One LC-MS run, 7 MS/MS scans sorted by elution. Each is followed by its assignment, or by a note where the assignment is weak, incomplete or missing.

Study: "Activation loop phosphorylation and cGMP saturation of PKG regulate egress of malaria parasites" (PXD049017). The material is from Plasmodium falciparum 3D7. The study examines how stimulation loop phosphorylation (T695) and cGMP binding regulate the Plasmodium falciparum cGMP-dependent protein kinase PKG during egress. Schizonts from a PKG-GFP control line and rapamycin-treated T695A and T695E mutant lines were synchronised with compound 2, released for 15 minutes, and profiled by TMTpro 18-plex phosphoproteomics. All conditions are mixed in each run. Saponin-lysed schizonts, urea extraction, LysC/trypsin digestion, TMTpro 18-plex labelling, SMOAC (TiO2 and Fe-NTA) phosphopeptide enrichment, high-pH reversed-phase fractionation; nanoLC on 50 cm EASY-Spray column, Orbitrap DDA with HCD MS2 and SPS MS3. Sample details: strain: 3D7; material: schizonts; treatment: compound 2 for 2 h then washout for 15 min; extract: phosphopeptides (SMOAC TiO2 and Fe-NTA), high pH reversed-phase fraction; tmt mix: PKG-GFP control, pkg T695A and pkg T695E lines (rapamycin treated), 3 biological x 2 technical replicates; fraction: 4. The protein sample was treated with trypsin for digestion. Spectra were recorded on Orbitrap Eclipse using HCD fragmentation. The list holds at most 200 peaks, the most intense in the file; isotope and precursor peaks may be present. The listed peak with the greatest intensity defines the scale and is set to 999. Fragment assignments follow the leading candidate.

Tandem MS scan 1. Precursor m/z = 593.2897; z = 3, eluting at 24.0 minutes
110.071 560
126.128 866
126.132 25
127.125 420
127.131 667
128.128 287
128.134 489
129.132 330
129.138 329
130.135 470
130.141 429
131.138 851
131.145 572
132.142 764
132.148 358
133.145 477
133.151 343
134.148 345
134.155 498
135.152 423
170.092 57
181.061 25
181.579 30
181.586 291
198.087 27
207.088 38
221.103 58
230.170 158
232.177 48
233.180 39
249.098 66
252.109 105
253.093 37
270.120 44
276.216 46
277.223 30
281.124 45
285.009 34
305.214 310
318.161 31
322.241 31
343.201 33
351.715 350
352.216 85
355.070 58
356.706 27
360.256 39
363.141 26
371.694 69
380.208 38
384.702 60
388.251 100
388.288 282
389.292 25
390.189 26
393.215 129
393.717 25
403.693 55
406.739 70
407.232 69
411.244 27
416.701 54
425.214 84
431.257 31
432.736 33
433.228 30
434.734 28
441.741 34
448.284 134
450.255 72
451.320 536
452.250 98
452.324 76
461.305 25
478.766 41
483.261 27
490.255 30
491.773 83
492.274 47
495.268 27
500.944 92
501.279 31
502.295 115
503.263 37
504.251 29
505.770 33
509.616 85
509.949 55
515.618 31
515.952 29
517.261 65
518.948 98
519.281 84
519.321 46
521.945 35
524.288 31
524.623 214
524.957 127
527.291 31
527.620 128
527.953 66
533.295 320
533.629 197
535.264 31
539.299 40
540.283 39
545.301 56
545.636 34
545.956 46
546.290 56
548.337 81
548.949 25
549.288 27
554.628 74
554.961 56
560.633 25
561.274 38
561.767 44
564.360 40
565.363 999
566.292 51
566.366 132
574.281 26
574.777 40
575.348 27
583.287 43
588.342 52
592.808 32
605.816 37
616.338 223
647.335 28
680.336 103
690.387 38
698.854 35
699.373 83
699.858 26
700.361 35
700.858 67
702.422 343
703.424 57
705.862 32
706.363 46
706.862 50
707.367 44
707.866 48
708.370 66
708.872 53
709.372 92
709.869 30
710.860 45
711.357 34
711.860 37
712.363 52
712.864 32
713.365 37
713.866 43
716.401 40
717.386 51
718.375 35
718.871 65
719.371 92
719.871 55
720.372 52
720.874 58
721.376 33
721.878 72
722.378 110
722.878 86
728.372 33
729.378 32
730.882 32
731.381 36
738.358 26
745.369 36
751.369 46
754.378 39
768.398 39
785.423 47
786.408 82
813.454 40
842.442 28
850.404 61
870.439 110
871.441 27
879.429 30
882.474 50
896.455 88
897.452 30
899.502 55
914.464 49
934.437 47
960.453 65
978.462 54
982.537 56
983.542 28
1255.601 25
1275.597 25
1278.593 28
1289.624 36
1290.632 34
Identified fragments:
451.320	y1
565.363	y2
702.422	y3
351.715	y3(2+)
452.250	b1
566.292	b2
680.336	b3
548.337	y2-17
343.201	y3-17(2+)
813.454	y4-17
407.232	y4-17(2+)
899.502	y5-98
450.255	y5-98(2+)
502.295	b2-64
616.338	b3-64
717.386	b4-64
850.404	b5-98
978.462	b6-98
560.633	precursor-98(3+)
110.071	Imm-H
305.214	tag ion
126.128	tag reporter
126.132	tag reporter
127.125	tag reporter
127.131	tag reporter
128.128	tag reporter
128.134	tag reporter
129.132	tag reporter
129.138	tag reporter
130.135	tag reporter
130.141	tag reporter
131.138	tag reporter
131.145	tag reporter
132.142	tag reporter
132.148	tag reporter
133.145	tag reporter
133.151	tag reporter
134.148	tag reporter
134.155	tag reporter
135.152	tag reporter
352.216	y3(2+)+i
452.324	y1+i
566.366	y2+i
703.424	y3+i
Candidates:
* (+304.21)-M(+15.99)NNTS(+79.97)QHNK(+304.21) (very likely, 85%)
Calculated mass: 1776.8475 Da; Mass error: -0.1 ppm; From protein: Ribonuclease, putative (PF3D7_0615400, C6KSZ5)

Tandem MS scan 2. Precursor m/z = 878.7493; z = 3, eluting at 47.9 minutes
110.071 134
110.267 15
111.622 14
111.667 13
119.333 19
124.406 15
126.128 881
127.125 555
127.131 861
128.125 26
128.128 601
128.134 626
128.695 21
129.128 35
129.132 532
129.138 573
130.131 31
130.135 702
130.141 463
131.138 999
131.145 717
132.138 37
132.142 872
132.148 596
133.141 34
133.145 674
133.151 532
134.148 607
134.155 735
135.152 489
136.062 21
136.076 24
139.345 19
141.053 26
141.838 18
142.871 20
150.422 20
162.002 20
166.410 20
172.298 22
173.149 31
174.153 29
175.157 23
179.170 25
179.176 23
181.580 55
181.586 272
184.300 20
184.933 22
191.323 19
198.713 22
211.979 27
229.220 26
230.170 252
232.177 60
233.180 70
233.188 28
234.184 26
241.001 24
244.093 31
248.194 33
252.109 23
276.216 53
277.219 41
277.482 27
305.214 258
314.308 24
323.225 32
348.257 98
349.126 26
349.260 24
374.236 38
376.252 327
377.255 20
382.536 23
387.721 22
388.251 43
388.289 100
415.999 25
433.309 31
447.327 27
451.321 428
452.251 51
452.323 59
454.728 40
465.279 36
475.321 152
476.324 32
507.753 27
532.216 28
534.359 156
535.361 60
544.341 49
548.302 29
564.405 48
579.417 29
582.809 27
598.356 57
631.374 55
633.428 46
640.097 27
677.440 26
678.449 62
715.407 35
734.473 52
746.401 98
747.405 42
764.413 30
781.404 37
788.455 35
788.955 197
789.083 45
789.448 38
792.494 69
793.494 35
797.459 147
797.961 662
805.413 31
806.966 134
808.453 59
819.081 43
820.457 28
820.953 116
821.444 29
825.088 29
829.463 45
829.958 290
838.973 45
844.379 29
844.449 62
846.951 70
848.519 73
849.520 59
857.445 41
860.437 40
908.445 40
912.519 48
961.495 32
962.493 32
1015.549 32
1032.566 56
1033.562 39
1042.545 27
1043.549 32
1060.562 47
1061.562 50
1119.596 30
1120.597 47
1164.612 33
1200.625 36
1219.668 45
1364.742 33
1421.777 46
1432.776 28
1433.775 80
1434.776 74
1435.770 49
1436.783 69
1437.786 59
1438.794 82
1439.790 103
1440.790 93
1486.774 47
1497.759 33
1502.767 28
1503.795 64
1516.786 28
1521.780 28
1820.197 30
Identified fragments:
451.321	y1
564.405	y2
678.449	y3
792.494	y4
465.279	y5(2+)
452.251	b1
908.445	b5
433.309	y1-18
912.519	y5-17
715.407	b4-64
844.449	b5-64
1200.625	b8-64
110.071	Imm-H
305.214	tag ion
126.128	tag reporter
127.125	tag reporter
127.131	tag reporter
128.125	tag reporter
128.128	tag reporter
128.134	tag reporter
129.128	tag reporter
129.132	tag reporter
129.138	tag reporter
130.131	tag reporter
130.135	tag reporter
130.141	tag reporter
131.138	tag reporter
131.145	tag reporter
132.138	tag reporter
132.142	tag reporter
132.148	tag reporter
133.141	tag reporter
133.145	tag reporter
133.151	tag reporter
134.148	tag reporter
134.155	tag reporter
135.152	tag reporter
452.323	y1+i
793.494	y4+i
Candidates:
* (+304.21)-M(+15.99)VNNEINEC(+57.02)S(+79.97)NHNNIK(+304.21) (very likely, 85%)
Calculated mass: 2633.2224 Da; Mass error: +1.4 ppm; From protein: Zinc finger protein, putative (PF3D7_1458600, Q8IKP5)

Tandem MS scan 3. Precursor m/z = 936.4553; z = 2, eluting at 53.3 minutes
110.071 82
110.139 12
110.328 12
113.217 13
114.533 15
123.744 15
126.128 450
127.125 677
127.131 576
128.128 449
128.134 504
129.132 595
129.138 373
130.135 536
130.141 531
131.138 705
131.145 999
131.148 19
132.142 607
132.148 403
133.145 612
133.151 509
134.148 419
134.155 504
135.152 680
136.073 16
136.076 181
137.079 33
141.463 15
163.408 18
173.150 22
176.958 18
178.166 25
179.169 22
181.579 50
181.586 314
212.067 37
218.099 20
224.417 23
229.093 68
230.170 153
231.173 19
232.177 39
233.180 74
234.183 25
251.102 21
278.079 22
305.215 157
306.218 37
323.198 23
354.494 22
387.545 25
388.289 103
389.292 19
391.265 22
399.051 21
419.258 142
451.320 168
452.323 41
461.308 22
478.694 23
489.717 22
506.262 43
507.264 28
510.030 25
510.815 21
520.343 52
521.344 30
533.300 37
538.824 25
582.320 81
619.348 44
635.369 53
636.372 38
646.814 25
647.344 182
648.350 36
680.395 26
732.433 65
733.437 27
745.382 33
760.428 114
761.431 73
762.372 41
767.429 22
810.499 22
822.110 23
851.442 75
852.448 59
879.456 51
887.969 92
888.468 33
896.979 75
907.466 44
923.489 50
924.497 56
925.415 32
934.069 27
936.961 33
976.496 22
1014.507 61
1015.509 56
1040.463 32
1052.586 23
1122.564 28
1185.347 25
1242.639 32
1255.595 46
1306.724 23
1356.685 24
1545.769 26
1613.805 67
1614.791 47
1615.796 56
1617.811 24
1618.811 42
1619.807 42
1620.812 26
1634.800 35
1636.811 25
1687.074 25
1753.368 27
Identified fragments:
451.320	y1
419.258	b1
533.300	b2
647.344	b3
760.428	b4
923.489	b5
520.343	y2-98
635.369	y3-98
851.442	y5-98
1014.507	y6-98
391.265	a1
619.348	a3
732.433	a4
136.076	Imm-Y
305.215	tag ion
126.128	tag reporter
127.125	tag reporter
127.131	tag reporter
128.128	tag reporter
128.134	tag reporter
129.132	tag reporter
129.138	tag reporter
130.135	tag reporter
130.141	tag reporter
131.138	tag reporter
131.145	tag reporter
131.148	tag reporter
132.142	tag reporter
132.148	tag reporter
133.145	tag reporter
133.151	tag reporter
134.148	tag reporter
134.155	tag reporter
135.152	tag reporter
137.079	Imm-Y+i
306.218	tag ion+i
452.323	y1+i
521.344	y2-98+i
636.372	y3-98+i
648.350	b3+i
733.437	a4+i
761.431	b4+i
852.448	y5-98+i
924.497	b5+i
1015.509	y6-98+i
Candidates:
* (+304.21)-NNNIYSEDS(+79.97)K(+304.21) (very likely, 85%)
Calculated mass: 1870.8959 Da; Mass error: +0.1 ppm; From protein: Protein DOP1 homolog PFC0245c (PFC0245c, O97239)

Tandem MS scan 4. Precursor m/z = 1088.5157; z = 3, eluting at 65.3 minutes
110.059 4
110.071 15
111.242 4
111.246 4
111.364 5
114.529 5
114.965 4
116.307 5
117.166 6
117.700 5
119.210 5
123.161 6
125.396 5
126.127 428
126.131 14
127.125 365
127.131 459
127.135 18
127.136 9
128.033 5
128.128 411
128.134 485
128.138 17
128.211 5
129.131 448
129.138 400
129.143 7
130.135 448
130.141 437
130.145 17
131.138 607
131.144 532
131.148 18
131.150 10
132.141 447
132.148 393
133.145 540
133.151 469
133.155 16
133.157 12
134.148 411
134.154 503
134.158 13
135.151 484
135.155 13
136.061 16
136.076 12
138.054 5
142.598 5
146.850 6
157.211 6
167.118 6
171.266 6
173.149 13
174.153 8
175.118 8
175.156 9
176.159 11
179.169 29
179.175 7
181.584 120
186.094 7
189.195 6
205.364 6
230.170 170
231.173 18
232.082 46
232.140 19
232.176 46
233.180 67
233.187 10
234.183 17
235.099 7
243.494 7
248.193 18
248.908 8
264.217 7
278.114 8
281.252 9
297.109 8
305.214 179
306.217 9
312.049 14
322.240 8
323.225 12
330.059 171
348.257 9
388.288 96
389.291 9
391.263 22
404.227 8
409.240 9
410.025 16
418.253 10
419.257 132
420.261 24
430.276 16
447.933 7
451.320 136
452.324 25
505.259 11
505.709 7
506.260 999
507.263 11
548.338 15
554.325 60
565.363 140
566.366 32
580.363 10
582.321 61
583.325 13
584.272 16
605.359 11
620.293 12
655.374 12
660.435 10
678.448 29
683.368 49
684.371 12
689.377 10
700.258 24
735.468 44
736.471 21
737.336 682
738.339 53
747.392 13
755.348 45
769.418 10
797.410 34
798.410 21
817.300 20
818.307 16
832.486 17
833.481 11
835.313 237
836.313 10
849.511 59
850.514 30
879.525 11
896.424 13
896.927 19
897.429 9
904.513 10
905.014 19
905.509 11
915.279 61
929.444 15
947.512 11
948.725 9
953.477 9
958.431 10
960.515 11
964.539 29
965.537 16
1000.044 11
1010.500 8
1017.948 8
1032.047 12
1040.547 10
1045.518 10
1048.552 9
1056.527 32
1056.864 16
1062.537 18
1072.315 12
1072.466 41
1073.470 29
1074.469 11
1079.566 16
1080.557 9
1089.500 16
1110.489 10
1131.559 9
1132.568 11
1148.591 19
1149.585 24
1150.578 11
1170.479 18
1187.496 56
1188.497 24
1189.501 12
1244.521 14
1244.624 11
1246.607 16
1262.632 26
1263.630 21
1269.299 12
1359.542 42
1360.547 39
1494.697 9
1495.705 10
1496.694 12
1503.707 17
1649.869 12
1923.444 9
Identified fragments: none
Candidates: no reliable match

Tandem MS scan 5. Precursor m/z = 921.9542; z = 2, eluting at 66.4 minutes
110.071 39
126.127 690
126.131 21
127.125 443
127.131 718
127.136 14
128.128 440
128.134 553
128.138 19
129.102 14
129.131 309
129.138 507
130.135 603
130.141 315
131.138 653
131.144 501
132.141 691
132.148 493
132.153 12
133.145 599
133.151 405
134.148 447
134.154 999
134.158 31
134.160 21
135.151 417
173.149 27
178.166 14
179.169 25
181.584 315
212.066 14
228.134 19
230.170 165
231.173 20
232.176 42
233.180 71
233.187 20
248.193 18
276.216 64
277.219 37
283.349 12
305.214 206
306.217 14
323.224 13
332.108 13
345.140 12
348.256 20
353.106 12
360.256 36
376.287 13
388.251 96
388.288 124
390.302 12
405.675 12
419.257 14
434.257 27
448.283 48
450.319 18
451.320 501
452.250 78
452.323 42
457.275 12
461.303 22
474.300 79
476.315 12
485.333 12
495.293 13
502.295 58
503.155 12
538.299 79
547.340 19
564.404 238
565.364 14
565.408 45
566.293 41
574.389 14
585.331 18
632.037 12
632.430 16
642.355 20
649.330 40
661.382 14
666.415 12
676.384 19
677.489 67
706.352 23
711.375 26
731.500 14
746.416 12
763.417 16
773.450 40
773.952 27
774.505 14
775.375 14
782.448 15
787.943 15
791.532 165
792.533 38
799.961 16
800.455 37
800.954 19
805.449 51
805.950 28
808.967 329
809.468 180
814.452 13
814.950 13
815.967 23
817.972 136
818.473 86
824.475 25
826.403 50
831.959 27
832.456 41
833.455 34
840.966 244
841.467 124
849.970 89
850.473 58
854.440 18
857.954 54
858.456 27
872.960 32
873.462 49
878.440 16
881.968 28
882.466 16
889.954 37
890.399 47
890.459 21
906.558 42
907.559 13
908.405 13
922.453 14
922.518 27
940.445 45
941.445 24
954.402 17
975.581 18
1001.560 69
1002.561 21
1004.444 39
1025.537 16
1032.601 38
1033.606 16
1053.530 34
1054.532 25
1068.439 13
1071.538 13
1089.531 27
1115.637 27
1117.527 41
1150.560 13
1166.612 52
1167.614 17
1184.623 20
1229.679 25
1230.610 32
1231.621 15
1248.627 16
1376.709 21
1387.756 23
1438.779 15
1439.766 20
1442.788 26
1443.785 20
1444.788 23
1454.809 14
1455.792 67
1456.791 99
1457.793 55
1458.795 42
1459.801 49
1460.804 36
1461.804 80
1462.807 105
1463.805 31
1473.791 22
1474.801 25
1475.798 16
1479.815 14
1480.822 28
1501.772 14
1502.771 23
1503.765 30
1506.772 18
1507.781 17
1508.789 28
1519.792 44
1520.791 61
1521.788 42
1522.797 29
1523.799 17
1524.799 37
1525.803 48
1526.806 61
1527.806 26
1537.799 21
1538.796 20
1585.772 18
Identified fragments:
451.320	y1
564.404	y2
677.489	y3
791.532	y4
906.558	y5
452.250	b1
566.293	b2
774.505	y4-17
975.581	y6-98
1032.601	y7-98
502.295	b2-64
649.330	b3-64
706.352	b4-64
954.402	b6-98
1068.439	b7-98
538.299	a2
872.960	precursor-98(2+)
889.954	precursor-64(2+)
305.214	tag ion
126.127	tag reporter
126.131	tag reporter
127.125	tag reporter
127.131	tag reporter
127.136	tag reporter
128.128	tag reporter
128.134	tag reporter
128.138	tag reporter
129.131	tag reporter
129.138	tag reporter
130.135	tag reporter
130.141	tag reporter
131.138	tag reporter
131.144	tag reporter
132.141	tag reporter
132.148	tag reporter
132.153	tag reporter
133.145	tag reporter
133.151	tag reporter
134.148	tag reporter
134.154	tag reporter
134.158	tag reporter
134.160	tag reporter
135.151	tag reporter
306.217	tag ion+i
452.323	y1+i
565.408	y2+i
792.533	y4+i
873.462	precursor-98(2+)+i
890.459	precursor-64(2+)+i
907.559	y5+i
1033.606	y7-98+i
Candidates:
* (+304.21)-M(+15.99)NM(+15.99)GS(+79.97)DNILK(+304.21) (near certain, 99%)
Calculated mass: 1841.8914 Da; Mass error: +1.3 ppm; From protein: Putative E3 ubiquitin-protein ligase protein PFF1365c (PFF1365c, C6KTB7)

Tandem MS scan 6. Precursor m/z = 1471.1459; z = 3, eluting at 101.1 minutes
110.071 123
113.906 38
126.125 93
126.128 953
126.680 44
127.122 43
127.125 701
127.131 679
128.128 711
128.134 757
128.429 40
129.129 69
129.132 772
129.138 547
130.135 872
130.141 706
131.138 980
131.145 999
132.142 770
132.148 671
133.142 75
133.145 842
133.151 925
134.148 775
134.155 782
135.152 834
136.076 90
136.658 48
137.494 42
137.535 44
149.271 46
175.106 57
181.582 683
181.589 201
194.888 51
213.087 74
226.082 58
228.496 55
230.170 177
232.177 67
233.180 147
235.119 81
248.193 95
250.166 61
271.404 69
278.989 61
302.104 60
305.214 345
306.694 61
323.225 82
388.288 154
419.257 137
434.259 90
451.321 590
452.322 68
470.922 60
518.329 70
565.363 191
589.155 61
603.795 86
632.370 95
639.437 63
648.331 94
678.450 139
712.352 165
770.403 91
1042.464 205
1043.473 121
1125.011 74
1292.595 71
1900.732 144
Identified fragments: none
Candidates: not identified

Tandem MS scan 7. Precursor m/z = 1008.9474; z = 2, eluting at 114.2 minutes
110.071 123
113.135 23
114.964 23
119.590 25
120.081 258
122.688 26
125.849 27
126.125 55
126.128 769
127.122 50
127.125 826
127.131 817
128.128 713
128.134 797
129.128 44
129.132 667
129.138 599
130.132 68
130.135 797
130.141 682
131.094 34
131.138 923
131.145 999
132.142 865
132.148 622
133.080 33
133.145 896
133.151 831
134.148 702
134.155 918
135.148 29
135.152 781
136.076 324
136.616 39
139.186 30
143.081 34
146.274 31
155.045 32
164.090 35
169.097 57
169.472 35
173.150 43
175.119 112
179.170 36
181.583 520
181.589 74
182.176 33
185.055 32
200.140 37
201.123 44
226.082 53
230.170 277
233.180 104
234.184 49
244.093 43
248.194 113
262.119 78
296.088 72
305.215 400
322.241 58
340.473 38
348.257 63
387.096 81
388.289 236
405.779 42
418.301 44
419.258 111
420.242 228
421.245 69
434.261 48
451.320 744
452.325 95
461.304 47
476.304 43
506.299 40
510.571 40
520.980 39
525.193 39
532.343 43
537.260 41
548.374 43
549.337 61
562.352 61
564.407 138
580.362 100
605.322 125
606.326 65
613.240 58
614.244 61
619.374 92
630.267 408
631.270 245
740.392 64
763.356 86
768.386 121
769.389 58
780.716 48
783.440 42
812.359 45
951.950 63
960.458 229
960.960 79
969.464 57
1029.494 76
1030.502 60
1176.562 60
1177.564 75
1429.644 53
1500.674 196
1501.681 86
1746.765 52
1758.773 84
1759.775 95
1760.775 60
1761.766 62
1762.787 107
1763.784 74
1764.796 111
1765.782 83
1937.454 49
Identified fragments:
175.119	y1
420.242	b1
605.322	b3
768.386	b4
1029.494	b6
1176.562	b7
630.267	y5-98
740.392	a4
120.081	Imm-F
136.076	Imm-Y
305.215	tag ion
126.125	tag reporter
126.128	tag reporter
127.122	tag reporter
127.125	tag reporter
127.131	tag reporter
128.128	tag reporter
128.134	tag reporter
129.128	tag reporter
129.132	tag reporter
129.138	tag reporter
130.132	tag reporter
130.135	tag reporter
130.141	tag reporter
131.138	tag reporter
131.145	tag reporter
132.142	tag reporter
132.148	tag reporter
133.145	tag reporter
133.151	tag reporter
134.148	tag reporter
134.155	tag reporter
135.148	tag reporter
135.152	tag reporter
421.245	b1+i
606.326	b3+i
631.270	y5-98+i
769.389	b4+i
1030.502	b6+i
1177.564	b7+i
Candidates:
* (+304.21)-DANYFNFIPS(+79.97)C(+57.02)ER (likely, 80%)